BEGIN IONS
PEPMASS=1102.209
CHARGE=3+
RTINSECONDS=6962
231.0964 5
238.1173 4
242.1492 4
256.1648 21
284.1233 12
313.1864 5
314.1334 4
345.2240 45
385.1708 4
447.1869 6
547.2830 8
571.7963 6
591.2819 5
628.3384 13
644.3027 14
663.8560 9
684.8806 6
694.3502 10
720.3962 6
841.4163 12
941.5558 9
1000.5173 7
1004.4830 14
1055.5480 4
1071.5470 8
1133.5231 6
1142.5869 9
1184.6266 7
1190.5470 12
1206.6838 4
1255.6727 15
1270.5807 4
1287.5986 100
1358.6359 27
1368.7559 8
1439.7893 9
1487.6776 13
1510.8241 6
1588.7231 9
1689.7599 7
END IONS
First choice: [Carbamidomethyl]-ALALGASTVMMGSLLAATTEAPGEYFFSDGIR (0.30)
Ion assignments:
mz,ion
1287.5986,y11
345.2240,y3
1358.6359,y12
256.1648,int LAA
1004.4830,y8
644.3027,y11^2
1487.6776,y13
1190.5470,y10
284.1233,int PGE
841.4163,y7
694.3502,y6
1588.7231,y14
547.2830,y5
1689.7599,y15
447.1869,int PGEY
1133.5231,y9
231.0964,int TE
313.1864,b3
1270.5807,y11-NH3
242.1492,b2

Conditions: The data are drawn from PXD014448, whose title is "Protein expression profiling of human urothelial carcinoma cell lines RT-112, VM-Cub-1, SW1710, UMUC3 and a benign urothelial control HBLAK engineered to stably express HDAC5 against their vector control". The origin of the sample is Homo sapiens. Cells lysed in urea/thiourea/CHAPS buffer, proteins stacked in acrylamide gel, in-gel trypsin digestion; label-free LC-MS on Ultimate 3000 RSLC with 2 h gradient and Q Exactive Plus, data-dependent top10; MaxQuant LFQ. Experimental condition: strain: UM-UC-3; material: cultured cells; genotype: HDAC5 overexpression (lentiviral); health: urothelial carcinoma; medium: DMEM GlutaMAX with 10% fetal calf serum. enzyme=trypsin. Note that fragmentation was by HCD.